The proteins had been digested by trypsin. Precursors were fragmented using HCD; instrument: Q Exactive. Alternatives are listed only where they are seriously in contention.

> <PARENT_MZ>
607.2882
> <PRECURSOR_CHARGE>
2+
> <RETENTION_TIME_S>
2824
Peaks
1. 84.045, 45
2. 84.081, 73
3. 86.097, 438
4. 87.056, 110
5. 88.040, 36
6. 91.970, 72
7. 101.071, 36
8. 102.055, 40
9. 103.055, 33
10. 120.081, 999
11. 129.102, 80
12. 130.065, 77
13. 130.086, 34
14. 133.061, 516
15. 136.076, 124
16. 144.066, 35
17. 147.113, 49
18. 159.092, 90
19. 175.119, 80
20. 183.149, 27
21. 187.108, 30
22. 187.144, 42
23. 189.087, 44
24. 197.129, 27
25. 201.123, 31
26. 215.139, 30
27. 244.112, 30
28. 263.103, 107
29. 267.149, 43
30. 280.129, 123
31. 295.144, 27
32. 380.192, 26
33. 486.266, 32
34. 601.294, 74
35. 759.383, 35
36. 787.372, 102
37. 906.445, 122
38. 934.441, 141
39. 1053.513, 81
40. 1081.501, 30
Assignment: DTIRDWFFN
Assignment confidence: 99%
PTMs: none
Calculated mass: 1212.5564 Da
Error: +4.5 ppm
Intensity explained: 77%
Backbone bonds with an ion: 5 of 8
Order not shown by the fragments: D1-R4
Fragment assignments:
86.10: immonium L/I
87.06: immonium N
88.04: a1
120.08: immonium F
133.06: y1
159.09: immonium W
187.14: internal TI-CO
189.09: a2
197.13: internal TI-H2O
215.14: internal TI
263.10: y2-NH3
267.15: internal FF-CO
280.13: y2
295.14: internal FF
486.27: b4
601.29: b5
787.37: b6
906.45: a7
934.44: b7
1053.51: a8
1081.50: b8